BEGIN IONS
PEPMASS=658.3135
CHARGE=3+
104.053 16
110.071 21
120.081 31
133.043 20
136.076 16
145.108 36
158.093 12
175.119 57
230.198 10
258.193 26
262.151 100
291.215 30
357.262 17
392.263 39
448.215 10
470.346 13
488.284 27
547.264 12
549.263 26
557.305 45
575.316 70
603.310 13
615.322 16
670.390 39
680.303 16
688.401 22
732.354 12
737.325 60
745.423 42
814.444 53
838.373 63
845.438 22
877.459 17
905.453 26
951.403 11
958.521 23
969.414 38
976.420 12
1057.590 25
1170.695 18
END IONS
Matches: {"(itraq4)-ITESIGC(cam)VMTGMTADSR": "99%"}
PTMs: an iTRAQ 4-plex tag on the N-terminus and carbamidomethylation on C7
Calculated monoisotopic mass: 1971.9186 Da
Share of listed intensity explained: 68%
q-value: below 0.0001
From protein: Proteasome subunit alpha type-6 (Psma6, Q9QUM9)
Location: 72-88
Taxon: Mus musculus
Neutral mass: 1971.919 Da
Identified fragments: {"imm(M)": 104.05, "imm(C(cam))": 133.04, "tag ion": 145.11, "y1-NH3": 158.09, "y1": 175.12, "a1": 230.20, "b1": 258.19, "y2": 262.15, "y4": 448.22, "b3": 488.28, "y5": 549.26, "b4-H2O": 557.31, "b4": 575.32, "b5-H2O": 670.39, "y6": 680.30, "b5": 688.40, "y7": 737.33, "b6": 745.42, "y8": 838.37, "a7": 877.46, "b7": 905.45, "y9-H2O": 951.40, "y9": 969.41}

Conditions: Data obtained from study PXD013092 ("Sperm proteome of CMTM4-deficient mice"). The sample derives from Mus musculus. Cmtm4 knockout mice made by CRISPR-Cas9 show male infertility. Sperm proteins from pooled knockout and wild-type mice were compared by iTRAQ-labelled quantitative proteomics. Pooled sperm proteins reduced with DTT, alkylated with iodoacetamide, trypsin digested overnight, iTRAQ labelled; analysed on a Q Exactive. Experimental condition: material: sperm; itraq mix: Cmtm4 knockout and wild type. Proteolytic enzyme: trypsin. MS instrument: Q Exactive.